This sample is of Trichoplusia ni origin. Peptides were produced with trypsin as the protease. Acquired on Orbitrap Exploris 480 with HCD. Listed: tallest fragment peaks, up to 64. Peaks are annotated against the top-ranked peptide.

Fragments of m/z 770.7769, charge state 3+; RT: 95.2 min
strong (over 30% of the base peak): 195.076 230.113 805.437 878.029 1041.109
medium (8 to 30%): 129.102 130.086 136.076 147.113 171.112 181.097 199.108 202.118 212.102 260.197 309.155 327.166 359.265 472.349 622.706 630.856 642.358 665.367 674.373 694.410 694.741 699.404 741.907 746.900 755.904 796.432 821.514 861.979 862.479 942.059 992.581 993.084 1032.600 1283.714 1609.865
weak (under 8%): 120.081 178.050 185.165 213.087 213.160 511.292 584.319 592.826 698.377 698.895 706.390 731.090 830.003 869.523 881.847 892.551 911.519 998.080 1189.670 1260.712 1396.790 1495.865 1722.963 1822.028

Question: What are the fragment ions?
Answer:
ion	m/z
y1-H2O+	129.102
y1-NH3+	130.086
Y immonium	136.076
y1+	147.113
internal PT-CO	171.112
internal PT-H2O	181.097
internal VI-CO	185.165
internal PT	199.108
a2+	202.118
b2-H2O+	212.102
b2-NH3+	213.087
internal VI	213.160
b2+	230.113
y2+	260.197
b3-H2O+	309.155
b3+	327.166
y3+	359.265
y4+	472.349
y19+++	694.410
y19+++ isotope	694.741
y7+	821.514
y16-NH3++	869.523
y16++	878.029
y8+	892.551
y17++	942.059
y18++	992.581
y18++ isotope	993.084
y19-NH3++	1032.600
y19++	1041.109

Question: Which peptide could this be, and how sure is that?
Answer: TQPTQPINRAPTLASYVIVLK
Certainty: 0.99
Next best: n/a